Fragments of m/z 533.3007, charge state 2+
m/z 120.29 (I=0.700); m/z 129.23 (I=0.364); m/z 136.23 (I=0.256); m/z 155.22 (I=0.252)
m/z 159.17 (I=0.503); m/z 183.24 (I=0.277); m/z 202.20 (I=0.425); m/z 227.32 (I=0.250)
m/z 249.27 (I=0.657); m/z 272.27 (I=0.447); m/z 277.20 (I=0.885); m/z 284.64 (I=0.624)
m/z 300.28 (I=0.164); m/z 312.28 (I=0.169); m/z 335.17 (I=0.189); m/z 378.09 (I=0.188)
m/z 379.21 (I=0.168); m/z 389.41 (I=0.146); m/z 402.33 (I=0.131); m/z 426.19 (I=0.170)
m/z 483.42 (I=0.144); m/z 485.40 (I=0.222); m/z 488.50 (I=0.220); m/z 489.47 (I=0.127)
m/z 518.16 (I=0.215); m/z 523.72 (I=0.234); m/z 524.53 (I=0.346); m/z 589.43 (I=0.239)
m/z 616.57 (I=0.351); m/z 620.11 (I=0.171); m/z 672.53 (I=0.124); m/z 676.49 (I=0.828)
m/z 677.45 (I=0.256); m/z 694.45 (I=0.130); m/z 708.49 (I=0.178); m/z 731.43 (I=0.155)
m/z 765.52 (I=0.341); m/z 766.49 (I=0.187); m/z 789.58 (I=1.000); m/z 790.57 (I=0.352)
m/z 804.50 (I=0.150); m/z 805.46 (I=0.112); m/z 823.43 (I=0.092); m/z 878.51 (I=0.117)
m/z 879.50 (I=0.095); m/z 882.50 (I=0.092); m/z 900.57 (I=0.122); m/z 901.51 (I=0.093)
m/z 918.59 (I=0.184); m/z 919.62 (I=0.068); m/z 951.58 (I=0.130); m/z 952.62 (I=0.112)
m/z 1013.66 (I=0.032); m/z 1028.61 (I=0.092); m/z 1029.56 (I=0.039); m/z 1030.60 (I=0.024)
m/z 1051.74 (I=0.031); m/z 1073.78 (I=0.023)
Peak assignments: 249.27 a2; 277.20 b2; 389.41 y3; 488.50 y4; 524.53 prec-H2O++; 589.43 y5; 676.49 y6; 789.58 y7; 900.57 y8-H2O; 918.59 y8; 919.62 y8 M+1
Possible identities:
- FEISTVLTR	near certain
Modifications: none
Formula: C48H80N12O15
Monoisotopic mass: 1064.5866 Da
Mass error: +0.2 ppm
Intensity explained: 33%
Bonds covered: 6 of 8
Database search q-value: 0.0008
Neutral mass: 1064.587 Da
Residues whose order the peaks leave open: L7-R9

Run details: The sample was sourced from Arabidopsis thaliana. Affinity purification-mass spectrometry was used to identify proteins interacting with the Arabidopsis histone H3K4 methyltransferase SDG2 and the COMPASS-like subunit S2Lb. Immunoprecipitates from myc-SDG2 and S2Lb-GFP expressing seedlings were compared with wild-type seedling controls across biological replicates. Anti-GFP or anti-MYC trap immunoprecipitation from 10-day-old seedlings in modified RIPA buffer; single SDS-PAGE gel slice, in-gel trypsin/LysC digestion; nanoLC C18 100-min gradient on Orbitrap Fusion, HCD MS/MS in ion trap. Sample details: material: seedlings; time: 10 days old. Digestion: trypsin. The mass spectrometer used for acquisition was Orbitrap Fusion. Fragment masses are of low resolution, good to about 0.5 m/z.